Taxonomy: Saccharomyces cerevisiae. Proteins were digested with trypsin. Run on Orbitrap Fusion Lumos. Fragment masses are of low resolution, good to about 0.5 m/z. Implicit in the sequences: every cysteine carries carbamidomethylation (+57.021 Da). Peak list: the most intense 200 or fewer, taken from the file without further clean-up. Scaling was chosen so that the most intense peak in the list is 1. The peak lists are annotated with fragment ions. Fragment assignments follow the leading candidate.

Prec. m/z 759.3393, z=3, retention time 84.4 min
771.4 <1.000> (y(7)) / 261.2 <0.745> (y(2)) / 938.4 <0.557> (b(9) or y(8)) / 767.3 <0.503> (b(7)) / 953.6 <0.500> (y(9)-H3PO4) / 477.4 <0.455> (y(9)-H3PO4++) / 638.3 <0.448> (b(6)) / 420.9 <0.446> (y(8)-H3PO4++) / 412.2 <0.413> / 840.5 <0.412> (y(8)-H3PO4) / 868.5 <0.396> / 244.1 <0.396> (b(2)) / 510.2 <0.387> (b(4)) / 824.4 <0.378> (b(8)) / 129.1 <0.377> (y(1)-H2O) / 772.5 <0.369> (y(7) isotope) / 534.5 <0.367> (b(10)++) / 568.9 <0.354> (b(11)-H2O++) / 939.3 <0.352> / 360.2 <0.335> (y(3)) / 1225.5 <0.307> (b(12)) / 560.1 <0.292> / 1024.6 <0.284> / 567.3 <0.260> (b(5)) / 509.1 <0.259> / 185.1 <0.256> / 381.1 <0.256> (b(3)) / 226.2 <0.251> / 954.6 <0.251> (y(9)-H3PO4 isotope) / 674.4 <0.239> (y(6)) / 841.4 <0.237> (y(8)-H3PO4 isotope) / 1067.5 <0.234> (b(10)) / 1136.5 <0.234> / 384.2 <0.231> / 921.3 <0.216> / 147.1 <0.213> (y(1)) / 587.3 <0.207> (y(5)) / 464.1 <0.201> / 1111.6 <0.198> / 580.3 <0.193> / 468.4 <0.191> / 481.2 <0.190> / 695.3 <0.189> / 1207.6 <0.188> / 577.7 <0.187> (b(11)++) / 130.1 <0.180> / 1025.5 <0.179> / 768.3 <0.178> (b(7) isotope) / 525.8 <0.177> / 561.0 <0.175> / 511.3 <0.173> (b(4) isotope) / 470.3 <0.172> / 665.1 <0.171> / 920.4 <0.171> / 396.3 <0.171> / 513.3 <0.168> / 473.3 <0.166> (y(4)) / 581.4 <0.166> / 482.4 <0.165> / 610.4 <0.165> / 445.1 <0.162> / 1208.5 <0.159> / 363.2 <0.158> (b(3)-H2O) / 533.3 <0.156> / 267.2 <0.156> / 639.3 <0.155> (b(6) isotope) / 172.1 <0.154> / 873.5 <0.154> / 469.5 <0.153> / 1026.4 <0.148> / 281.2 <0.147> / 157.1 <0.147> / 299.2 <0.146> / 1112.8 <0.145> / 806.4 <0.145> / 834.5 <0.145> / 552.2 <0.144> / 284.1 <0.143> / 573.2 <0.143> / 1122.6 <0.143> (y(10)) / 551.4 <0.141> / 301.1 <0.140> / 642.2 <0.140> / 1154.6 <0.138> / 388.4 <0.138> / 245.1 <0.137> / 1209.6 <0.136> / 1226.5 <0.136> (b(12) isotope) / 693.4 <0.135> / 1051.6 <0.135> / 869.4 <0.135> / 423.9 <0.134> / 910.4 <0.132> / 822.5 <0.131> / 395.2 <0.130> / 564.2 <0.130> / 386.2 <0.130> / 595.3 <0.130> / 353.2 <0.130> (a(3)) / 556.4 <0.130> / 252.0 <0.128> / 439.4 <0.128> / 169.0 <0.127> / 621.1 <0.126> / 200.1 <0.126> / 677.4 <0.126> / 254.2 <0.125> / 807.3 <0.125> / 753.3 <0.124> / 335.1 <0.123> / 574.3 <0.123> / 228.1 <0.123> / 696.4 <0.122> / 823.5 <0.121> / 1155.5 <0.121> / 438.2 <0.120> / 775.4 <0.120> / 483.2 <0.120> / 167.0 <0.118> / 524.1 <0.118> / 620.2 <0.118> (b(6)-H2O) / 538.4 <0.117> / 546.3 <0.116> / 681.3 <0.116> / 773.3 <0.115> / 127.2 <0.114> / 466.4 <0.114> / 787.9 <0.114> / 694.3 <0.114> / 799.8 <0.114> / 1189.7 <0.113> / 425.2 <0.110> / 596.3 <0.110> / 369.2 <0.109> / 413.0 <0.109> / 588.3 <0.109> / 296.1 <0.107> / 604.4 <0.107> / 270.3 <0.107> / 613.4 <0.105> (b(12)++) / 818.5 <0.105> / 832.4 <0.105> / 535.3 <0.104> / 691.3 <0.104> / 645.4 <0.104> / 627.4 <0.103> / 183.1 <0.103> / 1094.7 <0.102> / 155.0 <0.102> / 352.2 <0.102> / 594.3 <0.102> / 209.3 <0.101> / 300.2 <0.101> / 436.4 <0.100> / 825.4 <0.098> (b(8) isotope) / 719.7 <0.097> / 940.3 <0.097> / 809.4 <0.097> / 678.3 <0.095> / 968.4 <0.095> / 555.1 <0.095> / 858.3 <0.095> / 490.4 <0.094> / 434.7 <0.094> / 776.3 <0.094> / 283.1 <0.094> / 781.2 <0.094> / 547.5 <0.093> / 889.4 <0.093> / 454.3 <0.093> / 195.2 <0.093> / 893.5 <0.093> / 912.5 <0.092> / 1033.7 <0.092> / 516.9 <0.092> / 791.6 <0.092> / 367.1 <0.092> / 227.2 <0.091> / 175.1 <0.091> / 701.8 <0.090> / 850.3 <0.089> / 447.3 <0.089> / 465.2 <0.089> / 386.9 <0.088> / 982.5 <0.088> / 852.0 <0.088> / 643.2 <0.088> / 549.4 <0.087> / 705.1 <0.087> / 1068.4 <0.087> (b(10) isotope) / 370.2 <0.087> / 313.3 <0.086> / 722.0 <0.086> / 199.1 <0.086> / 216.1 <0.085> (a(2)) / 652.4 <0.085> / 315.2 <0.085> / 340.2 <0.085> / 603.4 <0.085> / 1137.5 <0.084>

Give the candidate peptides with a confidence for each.
#1 NEHEGAEGNESAIS[Phospho]PSNLVNK	0.98

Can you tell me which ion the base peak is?
The peak at m/z 771.4 is the ion y(7), which here means the last 7 residues (PSNLVNK), charge 1+.